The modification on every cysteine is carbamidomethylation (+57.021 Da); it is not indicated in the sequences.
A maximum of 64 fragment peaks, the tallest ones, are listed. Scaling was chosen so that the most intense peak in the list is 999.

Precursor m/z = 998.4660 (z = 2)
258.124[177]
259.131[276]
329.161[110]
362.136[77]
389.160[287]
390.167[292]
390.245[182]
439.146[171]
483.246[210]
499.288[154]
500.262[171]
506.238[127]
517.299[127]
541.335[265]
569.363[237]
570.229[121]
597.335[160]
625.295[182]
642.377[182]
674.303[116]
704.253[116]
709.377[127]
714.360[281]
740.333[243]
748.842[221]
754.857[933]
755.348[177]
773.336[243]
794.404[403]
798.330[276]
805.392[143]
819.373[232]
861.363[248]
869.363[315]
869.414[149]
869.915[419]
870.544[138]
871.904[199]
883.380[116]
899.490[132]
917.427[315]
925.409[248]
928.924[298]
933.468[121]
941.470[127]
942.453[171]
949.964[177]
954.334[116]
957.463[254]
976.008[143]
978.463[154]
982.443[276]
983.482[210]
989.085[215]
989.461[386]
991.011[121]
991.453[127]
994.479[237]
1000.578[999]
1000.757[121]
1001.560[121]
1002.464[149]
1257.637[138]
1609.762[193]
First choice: AWMVHDGEIYNYQELK (confident)
Formula: C91H130N22O27S; Precursor mass error: -1.1 ppm; Matched intensity: 28%; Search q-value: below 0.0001; Precursor neutral mass: 1994.917 Da
Assigned peaks: 258.12 = b(2); 389.16 = b(3); 499.29 = y(4)-H2O; 500.26 = y(4)-NH3; 517.30 = y(4); 625.30 = b(5); 740.33 = b(6); 754.86 = y(12)(2+); 794.40 = y(6); 869.92 = y(14)(2+); 925.41 = b(15)(2+); 957.46 = y(7); 989.46 = p-H2O(2+)

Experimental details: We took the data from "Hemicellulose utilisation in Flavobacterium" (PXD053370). Taxonomy: Flavobacterium sp. F52. Conditions of this sample: strain: DSM2064 (UW101); material: whole cells; medium: minimal A medium with xyloglucan. Proteolytic enzyme: trypsin. Measured on Orbitrap Fusion.